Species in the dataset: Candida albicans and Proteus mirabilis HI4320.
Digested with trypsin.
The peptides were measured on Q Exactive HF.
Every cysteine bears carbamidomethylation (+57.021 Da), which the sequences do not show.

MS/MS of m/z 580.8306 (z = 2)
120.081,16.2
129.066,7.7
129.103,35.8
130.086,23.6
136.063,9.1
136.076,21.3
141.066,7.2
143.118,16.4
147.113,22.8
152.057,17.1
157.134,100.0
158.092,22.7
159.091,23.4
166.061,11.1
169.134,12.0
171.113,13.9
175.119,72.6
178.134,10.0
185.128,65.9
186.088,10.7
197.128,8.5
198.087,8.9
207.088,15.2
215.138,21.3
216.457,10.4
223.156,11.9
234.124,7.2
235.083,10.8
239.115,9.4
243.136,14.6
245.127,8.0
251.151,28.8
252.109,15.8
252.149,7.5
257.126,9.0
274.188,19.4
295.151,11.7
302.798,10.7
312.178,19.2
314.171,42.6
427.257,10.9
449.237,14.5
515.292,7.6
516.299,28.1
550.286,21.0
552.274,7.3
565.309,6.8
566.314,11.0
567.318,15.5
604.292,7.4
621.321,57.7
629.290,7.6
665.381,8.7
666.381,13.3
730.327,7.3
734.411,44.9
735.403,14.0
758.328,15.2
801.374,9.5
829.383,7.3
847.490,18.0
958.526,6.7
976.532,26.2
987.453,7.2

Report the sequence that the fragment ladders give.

The precursor, m/z 580.8306 with charge state 2+, has neutral mass 1159.647 Da.

y ions: C-terminus first, starting mass water plus a proton (19.018):
y1 175.119: +156.101 = R
y2 312.178: +137.059 = H
y3 449.237: +137.059 = H
y4 550.286: +101.049 = T
y5 621.321: +71.035 = A
y6 734.411: +113.090 = L/I
y7 847.490: +113.079 = L/I
y8 976.532: +129.042 = E
MH+ minus the last y ion: 184.12 = a gap that could be A + L/I

From the N-terminus, the b series, with one proton (1.007) as its origin:
b2 185.128: +184.121 = a gap that could be A + L/I
b3 314.171: +129.043 = E
b4 427.257: +113.086 = L/I

Combined: <gap 184.121>ELLATHHR. These steps give only the mass of each gap. Each L may be isoleucine.

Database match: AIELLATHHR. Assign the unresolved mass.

- AI: calculated 184.121, observed 184.121
Its calculated mass is 1159.646 Da, and the precursor gives 1159.647.

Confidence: 0.99
Peak labels:
y1 175.119
y2 312.178
y3 449.237
y4 550.286
y5 621.321
y6 734.411
y7 847.490
y8 976.532
b2 185.128
b3 314.171
b4 427.257
y1-NH3 158.092
y2-NH3 295.151
y5-NH3 604.292
y8-H2O 958.526
a2 157.134
IE-CO internal 215.138
TH internal 239.115
IE internal 243.136